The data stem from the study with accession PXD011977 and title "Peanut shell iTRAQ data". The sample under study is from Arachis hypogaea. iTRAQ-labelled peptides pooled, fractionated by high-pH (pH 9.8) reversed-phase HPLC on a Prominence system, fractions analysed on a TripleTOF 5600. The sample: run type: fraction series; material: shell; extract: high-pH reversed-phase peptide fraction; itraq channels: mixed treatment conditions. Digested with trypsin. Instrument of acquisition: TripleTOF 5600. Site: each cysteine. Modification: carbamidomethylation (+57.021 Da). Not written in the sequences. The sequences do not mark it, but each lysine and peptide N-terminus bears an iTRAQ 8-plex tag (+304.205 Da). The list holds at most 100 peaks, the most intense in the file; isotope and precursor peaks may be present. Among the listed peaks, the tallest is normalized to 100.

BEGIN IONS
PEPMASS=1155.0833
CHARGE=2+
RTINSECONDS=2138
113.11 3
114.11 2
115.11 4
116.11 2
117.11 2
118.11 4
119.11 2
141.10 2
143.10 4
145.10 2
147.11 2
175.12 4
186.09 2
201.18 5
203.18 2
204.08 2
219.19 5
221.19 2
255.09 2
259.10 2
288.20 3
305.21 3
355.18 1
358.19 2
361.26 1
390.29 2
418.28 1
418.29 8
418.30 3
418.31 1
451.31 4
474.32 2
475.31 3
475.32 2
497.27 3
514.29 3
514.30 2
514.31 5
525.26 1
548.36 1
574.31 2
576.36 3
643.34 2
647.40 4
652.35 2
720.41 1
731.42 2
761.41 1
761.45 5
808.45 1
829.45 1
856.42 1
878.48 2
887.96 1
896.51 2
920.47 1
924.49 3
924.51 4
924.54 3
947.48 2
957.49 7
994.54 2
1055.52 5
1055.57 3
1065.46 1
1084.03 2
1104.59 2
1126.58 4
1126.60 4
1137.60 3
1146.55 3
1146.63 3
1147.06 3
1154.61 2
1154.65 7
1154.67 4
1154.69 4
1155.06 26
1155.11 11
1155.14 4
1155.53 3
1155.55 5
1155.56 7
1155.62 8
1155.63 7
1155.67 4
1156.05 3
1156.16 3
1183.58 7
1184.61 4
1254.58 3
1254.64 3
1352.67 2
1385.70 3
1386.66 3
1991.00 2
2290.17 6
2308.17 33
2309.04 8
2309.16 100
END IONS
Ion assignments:
  113.11 tag reporter
  114.11 tag reporter
  115.11 tag reporter
  116.11 tag reporter
  117.11 tag reporter
  118.11 tag reporter
  119.11 tag reporter
  175.12 y1
  288.20 y2
  305.21 intact tag
  418.30 b1
  475.32 b2
  497.27 y4-NH3
  514.30 y4
  548.36 a3
  576.36 b3
  643.34 y5
  647.40 b4
  761.45 b5
  924.51 b6
  957.49 y7
  1126.58 b8
  1146.55 precursor-NH3²⁺
  1183.58 y9
  1352.67 b10
  2309.16 precursor
Call: LGTANYMAPEQWEPEIR, probability 0.99
Formula: C96[13C]7H157N26[15N]O31S
Calculated monoisotopic mass: 2308.1465 Da
Precursor error: +2.4 ppm
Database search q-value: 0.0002